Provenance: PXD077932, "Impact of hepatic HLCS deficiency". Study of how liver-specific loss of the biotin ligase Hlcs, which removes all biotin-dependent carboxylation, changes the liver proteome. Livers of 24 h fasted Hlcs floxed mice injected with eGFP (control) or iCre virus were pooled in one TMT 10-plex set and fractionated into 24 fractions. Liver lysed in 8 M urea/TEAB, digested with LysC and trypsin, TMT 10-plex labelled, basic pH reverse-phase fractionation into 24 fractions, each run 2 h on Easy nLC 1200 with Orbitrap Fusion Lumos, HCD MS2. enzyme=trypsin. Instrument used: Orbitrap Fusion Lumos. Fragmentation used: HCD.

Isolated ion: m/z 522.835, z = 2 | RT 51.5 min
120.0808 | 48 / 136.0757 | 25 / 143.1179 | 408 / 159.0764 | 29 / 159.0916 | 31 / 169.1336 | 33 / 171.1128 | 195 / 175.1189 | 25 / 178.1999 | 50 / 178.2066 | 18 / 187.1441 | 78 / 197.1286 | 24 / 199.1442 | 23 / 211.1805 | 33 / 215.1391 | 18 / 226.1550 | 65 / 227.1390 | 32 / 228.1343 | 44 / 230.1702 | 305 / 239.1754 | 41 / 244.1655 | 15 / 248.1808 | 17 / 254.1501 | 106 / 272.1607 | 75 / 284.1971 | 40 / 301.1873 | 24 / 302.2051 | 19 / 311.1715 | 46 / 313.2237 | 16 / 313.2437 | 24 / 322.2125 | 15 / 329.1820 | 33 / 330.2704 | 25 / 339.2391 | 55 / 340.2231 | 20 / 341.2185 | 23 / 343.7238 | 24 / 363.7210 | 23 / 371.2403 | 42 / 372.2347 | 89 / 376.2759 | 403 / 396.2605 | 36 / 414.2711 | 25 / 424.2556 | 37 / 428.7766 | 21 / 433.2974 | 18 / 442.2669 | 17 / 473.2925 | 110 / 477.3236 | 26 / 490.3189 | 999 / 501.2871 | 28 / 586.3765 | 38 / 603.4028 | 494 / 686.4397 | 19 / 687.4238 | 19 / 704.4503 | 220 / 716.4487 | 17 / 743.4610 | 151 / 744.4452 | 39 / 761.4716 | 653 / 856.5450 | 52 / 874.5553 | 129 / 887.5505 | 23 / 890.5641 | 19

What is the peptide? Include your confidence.
GILGTLNK[+229.1629] - very strong, 99%

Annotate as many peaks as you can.
376.2759 → y1
490.3189 → y2
603.4028 → y3
704.4503 → y4
761.4716 → y5
874.5553 → y6
171.1128 → b2
284.1971 → b3
341.2185 → b4
442.2669 → b5
473.2925 → y2-NH3
586.3765 → y3-NH3
686.4397 → y4-H2O
687.4238 → y4-NH3
343.7238 → y4-H2O 2+
743.4610 → y5-H2O
744.4452 → y5-NH3
372.2347 → y5-H2O 2+
856.5450 → y6-H2O
428.7766 → y6-H2O 2+
424.2556 → b5-H2O
143.1179 → a2
313.2237 → a4
414.2711 → a5
159.0764 → GT internal
187.1441 → TL-CO internal
197.1286 → TL-H2O internal
215.1391 → TL internal
228.1343 → LN internal
254.1501 → LGT-H2O internal
272.1607 → LGT internal
311.1715 → TLN-H2O internal
329.1820 → TLN internal
230.1702 → tag ion

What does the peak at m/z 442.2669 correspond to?
The ion b5 gives the peak at m/z 442.2669; it corresponds to the first 5 residues (GILGT), charge 1+.

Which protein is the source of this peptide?
Shootin-1 (Shtn1, Q8K2Q9), residues 451 to 458.

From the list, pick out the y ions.
y1, y2, y3, y4, y5 and y6.

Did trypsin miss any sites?
No, none.